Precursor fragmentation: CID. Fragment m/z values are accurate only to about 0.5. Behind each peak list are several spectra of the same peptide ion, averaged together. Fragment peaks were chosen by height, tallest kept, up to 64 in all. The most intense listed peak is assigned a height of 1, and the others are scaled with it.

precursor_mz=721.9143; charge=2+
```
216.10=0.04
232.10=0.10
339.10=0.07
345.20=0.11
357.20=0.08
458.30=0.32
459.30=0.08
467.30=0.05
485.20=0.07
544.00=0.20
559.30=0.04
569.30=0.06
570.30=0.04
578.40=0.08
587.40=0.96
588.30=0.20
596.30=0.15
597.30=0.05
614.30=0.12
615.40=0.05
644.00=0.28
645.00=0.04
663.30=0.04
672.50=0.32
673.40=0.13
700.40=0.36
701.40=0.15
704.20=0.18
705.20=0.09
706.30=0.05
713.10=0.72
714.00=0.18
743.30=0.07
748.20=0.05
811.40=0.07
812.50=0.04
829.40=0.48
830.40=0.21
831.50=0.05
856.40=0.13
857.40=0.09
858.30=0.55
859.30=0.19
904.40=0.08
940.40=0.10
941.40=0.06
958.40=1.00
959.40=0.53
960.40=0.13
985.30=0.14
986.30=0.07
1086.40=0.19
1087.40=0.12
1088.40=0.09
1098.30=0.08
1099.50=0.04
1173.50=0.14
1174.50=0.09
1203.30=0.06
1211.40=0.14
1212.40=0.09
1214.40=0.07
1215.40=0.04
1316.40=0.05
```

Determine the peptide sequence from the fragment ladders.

Precursor record: m/z 721.9143 | charge 2+ | neutral mass 1441.814 Da.

In the y series, reading runs from the C-terminus and begins at water plus a proton (19.018):
y2 232.10: +213.08 = maybe G + R, or N + V; order not shown
y3 345.20: +113.10 = L/I
y4 458.30: +113.10 = L/I
y6 700.40: +242.10 = maybe E + L/I, or K/Q + N; order not shown
y7 829.40: +129.00 = E
y8 958.40: +129.00 = E
y9 1086.40: +128.00 = K/Q
y10 1173.50: +87.10 = S
From the end of the y ladder to the whole peptide (MH+): 269.32 = maybe L/I + R; order not shown

The b ions, taken from the N-terminus, build up from a proton (1.007):
b? 357.20: +356.19 = residues left unassigned
b? 485.20: +128.00 = K/Q
b? 614.30: +129.10 = E
b? 743.30: +129.00 = E
b? 856.40: +113.10 = L/I
b? 985.30: +128.90 = E
b? 1211.40: +226.10 = maybe E + P, or L/I + L/I; order not shown
Spacing between the final b ion and MH+ minus water: 213.41 = maybe G + R, or N + V; order not shown

Putting the steps together: <gap 269.32>S(K/Q)EELELL<gap 213.08>. This is not a full sequence. L = Leu or Ile.

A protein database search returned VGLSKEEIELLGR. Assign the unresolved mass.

VGL accounts for the 269.32 gap (calc. 269.174).
GR accounts for the 213.08 gap (calc. 213.123).
Whole peptide: calculated 1441.814 Da, measured 1441.814.

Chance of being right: 99%
Peak assignments: 232.10 (y2) | 345.20 (y3) | 458.30 (y4) | 700.40 (y6) | 829.40 (y7) | 958.40 (y8) | 1086.40 (y9) | 544.00 (y9 2+) | 1173.50 (y10) | 644.00 (y11 2+) | 672.50 (y12 2+) | 357.20 (b4) | 485.20 (b5) | 614.30 (b6) | 743.30 (b7) | 856.40 (b8) | 985.30 (b9) | 1211.40 (b11) | 569.30 (y5-H2O) | 811.40 (y7-H2O) | 940.40 (y8-H2O) | 663.30 (y12-H2O 2+) | 339.10 (b4-H2O) | 467.30 (b5-H2O) | 596.30 (b6-H2O) | 587.40 (y5 or y10 2+) | 713.10 (parent-H2O 2+) | 459.30 (y4 M+1) | 615.40 (b6 M+1) | 701.40 (y6 M+1) | 830.40 (y7 M+1) | 857.40 (b8 M+1) | 959.40 (y8 M+1) | 986.30 (b9 M+1) | 1087.40 (y9 M+1) | 1174.50 (y10 M+1) | 1212.40 (b11 M+1)